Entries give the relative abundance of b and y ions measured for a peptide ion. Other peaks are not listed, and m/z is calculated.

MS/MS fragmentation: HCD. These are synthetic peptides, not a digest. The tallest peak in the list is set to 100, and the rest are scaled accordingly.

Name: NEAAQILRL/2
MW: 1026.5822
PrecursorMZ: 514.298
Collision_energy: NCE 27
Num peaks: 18
132.102 1 y1
244.093 63 b2
288.203 14 y2
315.130 35 b3
321.719 2 y5^2
357.237 2 y6^2
386.167 8 b4
392.756 1 y7^2
401.287 20 y3
448.751 3 b8^2
457.277 1 y8^2
514.371 30 y4
627.310 2 b6
642.430 39 y5
713.467 66 y6
740.394 1 b7
784.504 100 y7
913.547 3 y8

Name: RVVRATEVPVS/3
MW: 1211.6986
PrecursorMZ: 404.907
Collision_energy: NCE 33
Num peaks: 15
106.050 16 y1
205.118 1 y2
256.177 1 b2
291.695 1 b5^2
302.171 1 y3
342.219 2 b6^2
355.245 1 b3
406.741 100 b7^2
456.275 68 b8^2
504.801 20 b9^2
554.335 5 b10^2
683.431 1 b6
812.474 1 b7
911.542 1 b8
1008.595 1 b9

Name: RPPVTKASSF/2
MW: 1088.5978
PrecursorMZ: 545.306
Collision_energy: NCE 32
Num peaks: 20
166.086 72 y1
253.118 92 y2
254.161 11 b2
340.150 19 y3
340.216 5 b6^2
375.735 53 b7^2
411.187 6 y4
419.251 73 b8^2
450.282 57 b4
462.767 54 b9^2
467.256 24 y9^2
539.282 15 y5
551.330 98 b5
640.330 15 y6
679.425 100 b6
750.462 100 b7
836.451 10 y8
837.494 52 b8
924.526 11 b9
933.504 54 y9

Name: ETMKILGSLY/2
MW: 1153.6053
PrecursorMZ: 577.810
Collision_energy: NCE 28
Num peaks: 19
182.081 100 y1
231.098 5 b2
295.165 25 y2
362.138 1 b3
382.197 2 y3
430.731 2 b8^2
439.219 6 y4
462.765 1 y8^2
490.233 3 b4
552.303 5 y5
603.317 8 b5
665.387 2 y6
716.401 11 b6
773.423 3 b7
793.482 6 y7
860.455 29 b8
924.522 10 y8
973.539 18 b9
1025.570 1 y9

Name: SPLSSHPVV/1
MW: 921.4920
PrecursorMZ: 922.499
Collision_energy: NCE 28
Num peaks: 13
185.092 1 b2
298.176 3 b3
314.207 14 y3
385.208 5 b4
451.266 21 y4
472.240 8 b5
538.298 7 y5
609.299 100 b6
625.330 16 y6
706.352 9 b7
738.414 8 y7
805.420 26 b8
835.467 2 y8

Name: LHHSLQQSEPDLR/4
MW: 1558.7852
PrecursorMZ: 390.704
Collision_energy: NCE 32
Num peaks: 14
175.119 42 y1
250.645 24 y4^2
251.150 17 b2
288.203 100 y2
294.666 2 b5^2
358.696 19 b6^2
388.209 9 b3
403.230 23 y3
422.725 6 b7^2
466.241 5 b8^2
475.241 8 b4
500.283 46 y4
588.325 8 b5
716.384 7 b6

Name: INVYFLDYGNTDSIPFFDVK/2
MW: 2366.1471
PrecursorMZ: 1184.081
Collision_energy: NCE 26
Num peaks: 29
147.113 3 y1
228.134 24 b2
246.181 6 y2
327.203 23 b3
361.208 9 y3
490.266 6 b4
508.277 7 y4
637.334 9 b5
655.345 3 y5
750.419 4 b6
752.398 100 y6
865.445 7 b7
939.451 1 y16^2
952.514 6 y8
1028.509 4 b8
1067.541 4 y9
1085.530 1 b9
1168.589 4 y10
1199.573 1 b10
1282.631 4 y11
1300.621 1 b11
1339.653 15 y12
1415.648 1 b12
1502.716 9 y13
1615.764 1 b14
1617.743 9 y14
1712.817 1 b15
1730.827 6 y15
1877.896 3 y16

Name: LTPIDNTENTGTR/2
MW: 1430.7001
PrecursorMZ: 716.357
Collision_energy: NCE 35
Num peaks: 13
175.119 46 y1
215.139 17 b2
333.188 9 y3
434.236 9 y4
548.279 15 y5
609.291 100 y11^2
677.321 15 y6
778.369 20 y7
892.412 28 y8
998.479 10 b9
1007.439 86 y9
1120.523 32 y10
1217.576 37 y11

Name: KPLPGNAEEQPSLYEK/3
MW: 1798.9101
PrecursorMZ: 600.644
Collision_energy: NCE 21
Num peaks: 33
147.113 5 y1
226.155 6 b2
276.155 5 y2
339.239 18 b3
339.700 7 b7^2
368.697 40 y6^2
404.222 19 b8^2
432.727 4 y7^2
439.219 16 y3
468.743 24 b9^2
497.248 8 y8^2
532.772 61 b10^2
552.303 3 y4
561.769 2 y9^2
581.299 3 b11^2
597.288 2 y10^2
607.356 9 b6
624.815 5 b12^2
639.335 5 y5
654.309 2 y11^2
678.393 13 b7
681.357 9 b13^2
731.346 8 y13^2
736.388 100 y6
762.888 4 b14^2
787.888 4 y14^2
807.436 19 b8
827.410 4 b15^2
864.446 12 y7
936.479 14 b9
993.489 20 y8
1064.537 17 b10
1122.531 3 y9

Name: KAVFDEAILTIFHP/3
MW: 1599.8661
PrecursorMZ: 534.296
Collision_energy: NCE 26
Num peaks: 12
116.071 22 y1
253.130 13 y2
364.211 23 y6^2
381.195 11 b7^2
400.198 24 y3
513.282 34 y4
614.330 74 y5
690.346 20 b6
727.414 66 y6
761.383 100 b7
840.498 14 y7
874.467 80 b8

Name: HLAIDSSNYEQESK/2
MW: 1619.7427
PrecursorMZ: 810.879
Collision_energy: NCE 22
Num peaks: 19
234.145 13 y2
251.150 95 b2
322.187 19 b3
363.187 7 y3
435.271 28 b4
491.246 8 y4
550.298 23 b5
742.349 8 y13^2
838.405 4 b8
984.427 6 y8
1071.459 28 y9
1130.511 6 b10
1186.486 35 y10
1258.570 5 b11
1299.570 27 y11
1370.607 100 y12
1387.612 11 b12
1474.645 4 b13
1483.691 11 y13

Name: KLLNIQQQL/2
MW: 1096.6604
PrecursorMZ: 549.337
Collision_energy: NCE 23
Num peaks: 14
132.102 34 y1
242.186 16 b2
260.160 43 y2
355.270 54 b3
355.732 16 b6^2
388.219 19 y3
419.761 44 b7^2
483.790 69 b8^2
516.278 20 y4
582.397 85 b5
710.456 100 b6
743.405 22 y6
838.515 96 b7
966.573 38 b8

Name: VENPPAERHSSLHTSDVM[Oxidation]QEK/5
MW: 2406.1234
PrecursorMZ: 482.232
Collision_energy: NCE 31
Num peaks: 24
147.113 33 y1
229.118 65 b2
276.155 5 y2
325.663 5 y5^2
343.161 17 b3
404.214 16 y3
430.871 19 y11^3
440.214 13 b4
545.745 7 y9^2
548.269 8 b15^3
551.249 27 y4
559.273 11 b10^2
586.612 10 b16^3
602.287 11 y10^2
624.295 19 y16^3
645.803 12 y11^2
650.318 16 y5
656.646 100 y17^3
688.997 46 y18^3
689.319 58 y12^2
765.345 37 y6
852.377 17 y7
879.414 10 b16^2
953.424 14 y8